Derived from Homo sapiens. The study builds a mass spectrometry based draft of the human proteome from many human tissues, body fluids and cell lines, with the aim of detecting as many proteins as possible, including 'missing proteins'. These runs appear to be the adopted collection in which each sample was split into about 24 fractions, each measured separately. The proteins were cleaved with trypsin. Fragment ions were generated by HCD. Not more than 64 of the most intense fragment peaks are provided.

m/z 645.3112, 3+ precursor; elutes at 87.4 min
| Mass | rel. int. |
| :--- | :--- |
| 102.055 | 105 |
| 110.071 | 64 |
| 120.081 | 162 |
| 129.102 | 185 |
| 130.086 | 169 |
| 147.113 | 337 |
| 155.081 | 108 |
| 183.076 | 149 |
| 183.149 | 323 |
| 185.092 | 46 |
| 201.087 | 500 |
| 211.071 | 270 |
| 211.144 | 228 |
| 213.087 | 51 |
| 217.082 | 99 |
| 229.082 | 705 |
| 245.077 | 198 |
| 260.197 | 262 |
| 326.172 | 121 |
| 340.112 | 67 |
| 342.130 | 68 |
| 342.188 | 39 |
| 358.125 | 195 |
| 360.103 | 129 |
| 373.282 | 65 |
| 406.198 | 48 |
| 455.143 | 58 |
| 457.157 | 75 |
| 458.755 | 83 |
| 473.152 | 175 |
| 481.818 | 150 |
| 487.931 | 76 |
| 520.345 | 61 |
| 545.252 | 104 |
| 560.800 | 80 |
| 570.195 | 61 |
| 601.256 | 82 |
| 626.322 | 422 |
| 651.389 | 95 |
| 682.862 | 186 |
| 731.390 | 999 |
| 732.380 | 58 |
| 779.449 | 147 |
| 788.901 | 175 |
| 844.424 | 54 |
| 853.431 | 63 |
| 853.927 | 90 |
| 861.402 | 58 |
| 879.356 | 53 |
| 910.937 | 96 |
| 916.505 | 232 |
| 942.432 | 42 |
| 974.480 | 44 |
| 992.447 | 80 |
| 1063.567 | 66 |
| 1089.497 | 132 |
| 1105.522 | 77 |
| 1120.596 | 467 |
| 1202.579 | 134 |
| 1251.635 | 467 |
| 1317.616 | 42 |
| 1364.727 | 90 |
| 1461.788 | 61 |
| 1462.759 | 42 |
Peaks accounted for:
147.113,y1
260.197,y2
373.282,y3
520.345,y4
651.389,y5
779.449,y6
916.505,y7
458.755,y7++
1063.567,y8
1120.596,y9
560.800,y9++
1251.635,y10
626.322,y10++
1364.727,y11
682.862,y11++
1461.788,y12
731.390,y12++
788.901,y13++
853.431,y14++
910.937,y15++
229.082,b2
358.125,b3
473.152,b4
570.195,b5
129.102,y1-H2O
130.086,y1-NH3
844.424,y14-H2O++
211.071,b2-H2O
340.112,b3-H2O
455.143,b4-H2O
201.087,a2
183.149,int(PI-CO)
185.092,int(DP-CO)
211.144,int(PI)
213.087,int(DP)
217.082,int(DE-CO)
245.077,int(DE)
326.172,int(DPI)
342.130,int(EDP)
360.103,int(DED)
457.157,int(DEDP)
102.055,immonium E
110.071,immonium H
120.081,immonium F
853.927,y14++ isotope
Peptide call: (+42.01)-ADEDPIMGFHQMFLLK [near certain]
Mods: acetylation on the N-terminus | Chemical formula: C88H132N20O25S2 | Calculated mass: 1932.9114 Da | Intensity explained: 85% | Source protein: Nuclear transport factor 2 (NUTF2, P61970) | Position in protein: 91-106 | Protein's organism: Homo sapiens | Measured neutral mass: 1932.912 Da | Order not fixed by the main ion series: none